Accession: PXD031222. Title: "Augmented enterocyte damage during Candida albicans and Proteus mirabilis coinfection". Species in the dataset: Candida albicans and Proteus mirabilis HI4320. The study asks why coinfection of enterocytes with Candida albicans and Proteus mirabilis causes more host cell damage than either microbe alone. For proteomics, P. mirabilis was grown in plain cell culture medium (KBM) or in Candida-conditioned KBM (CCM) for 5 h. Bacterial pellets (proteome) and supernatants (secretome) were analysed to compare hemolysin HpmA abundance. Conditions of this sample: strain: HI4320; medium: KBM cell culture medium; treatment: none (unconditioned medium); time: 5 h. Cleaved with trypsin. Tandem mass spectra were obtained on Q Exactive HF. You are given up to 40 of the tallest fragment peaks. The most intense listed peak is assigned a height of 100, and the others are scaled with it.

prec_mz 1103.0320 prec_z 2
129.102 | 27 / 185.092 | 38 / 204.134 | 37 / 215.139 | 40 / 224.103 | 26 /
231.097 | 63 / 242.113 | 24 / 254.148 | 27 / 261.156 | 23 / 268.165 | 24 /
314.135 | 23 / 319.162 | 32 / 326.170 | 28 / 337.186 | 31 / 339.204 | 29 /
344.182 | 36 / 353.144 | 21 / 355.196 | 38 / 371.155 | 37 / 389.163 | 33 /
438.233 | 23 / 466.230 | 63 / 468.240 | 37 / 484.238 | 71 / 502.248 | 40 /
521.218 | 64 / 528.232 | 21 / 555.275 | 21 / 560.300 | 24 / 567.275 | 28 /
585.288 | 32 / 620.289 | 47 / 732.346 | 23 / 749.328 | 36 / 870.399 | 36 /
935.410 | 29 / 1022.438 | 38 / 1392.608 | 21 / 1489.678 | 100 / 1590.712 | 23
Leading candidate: LGTTEITPGLAESWEVSDDGK - high, 99%
Modifications: none | Chemical formula: C95H149N23O37 | Error: +0.4 ppm | Explained intensity: 67% | Backbone bonds with an ion: 11 of 20 | Source protein: Dipeptide ABC transporter, substrate-binding protein (dppA, B4EZ87) | Protein positions: 69-89 | Taxon: Proteus mirabilis | Precursor neutral mass: 2204.049 Da
What each peak is:
129.102 | 27 y1-H2O / 185.092 | 38 ? / 204.134 | 37 y2 / 215.139 | 40 internal-IT / 224.103 | 26 ? /
231.097 | 63 internal-TE / 242.113 | 24 ? / 254.148 | 27 b3-H2O / 261.156 | 23 ? / 268.165 | 24 internal-PGL /
314.135 | 23 ? / 319.162 | 32 y3 / 326.170 | 28 internal-TEI-H2O / 337.186 | 31 ? / 339.204 | 29 internal-PGLA /
344.182 | 36 internal-TEI / 353.144 | 21 ? / 355.196 | 38 b4-H2O / 371.155 | 37 ? / 389.163 | 33 internal-GTTE /
438.233 | 23 ? / 466.230 | 63 ? / 468.240 | 37 internal-PGLAE / 484.238 | 71 b5-H2O / 502.248 | 40 b5 /
521.218 | 64 y5 / 528.232 | 21 ? / 555.275 | 21 internal-PGLAES / 560.300 | 24 ? / 567.275 | 28 ? /
585.288 | 32 ? / 620.289 | 47 y6 / 732.346 | 23 ? / 749.328 | 36 y7 / 870.399 | 36 ? /
935.410 | 29 y8 / 1022.438 | 38 y9 / 1392.608 | 21 y13 / 1489.678 | 100 y14 / 1590.712 | 23 y15